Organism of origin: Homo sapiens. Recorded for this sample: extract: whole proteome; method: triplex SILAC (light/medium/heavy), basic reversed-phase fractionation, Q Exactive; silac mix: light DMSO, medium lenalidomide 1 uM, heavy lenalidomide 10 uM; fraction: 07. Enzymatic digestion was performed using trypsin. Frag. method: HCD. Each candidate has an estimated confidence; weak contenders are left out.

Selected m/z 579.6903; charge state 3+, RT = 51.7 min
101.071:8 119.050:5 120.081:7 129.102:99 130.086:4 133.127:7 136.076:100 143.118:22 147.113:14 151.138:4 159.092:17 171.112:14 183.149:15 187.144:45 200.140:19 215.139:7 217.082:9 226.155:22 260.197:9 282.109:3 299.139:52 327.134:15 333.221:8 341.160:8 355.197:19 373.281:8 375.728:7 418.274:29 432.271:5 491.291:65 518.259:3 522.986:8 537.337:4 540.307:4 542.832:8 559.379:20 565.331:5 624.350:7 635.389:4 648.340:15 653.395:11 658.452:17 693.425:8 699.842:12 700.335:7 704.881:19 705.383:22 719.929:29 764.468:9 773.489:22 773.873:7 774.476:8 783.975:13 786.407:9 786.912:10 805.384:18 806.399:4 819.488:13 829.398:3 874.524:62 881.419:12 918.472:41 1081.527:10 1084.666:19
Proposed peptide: VAKPKEPITDVSVIIK, probability 0.99
Elemental formula: C80H141N19O23
Mass error: +2.5 ppm
Explained intensity: 42%
Bonds covered: 11 of 15
Organism: Homo sapiens
Peak assignments: 129.102 (y1-H2O), 130.086 (y1-NH3), 143.118 (a2), 147.113 (y1), 171.112 (b2), 187.144 (y3^2), 260.197 (y2), 355.197 (internal-PKE), 373.281 (y3), 375.728 (b7^2), 432.271 (b8^2), 522.986 (y14^3), 540.307 (b10^2), 542.832 (y10^2), 559.379 (y5), 565.331 (internal-PKEPI), 624.350 (b12-H2O^2), 635.389 (b6-H2O), 653.395 (b6), 658.452 (y6), 719.929 (y13^2), 783.975 (y14^2), 819.488 (y15^2), 874.524 (y8), 1084.666 (y10)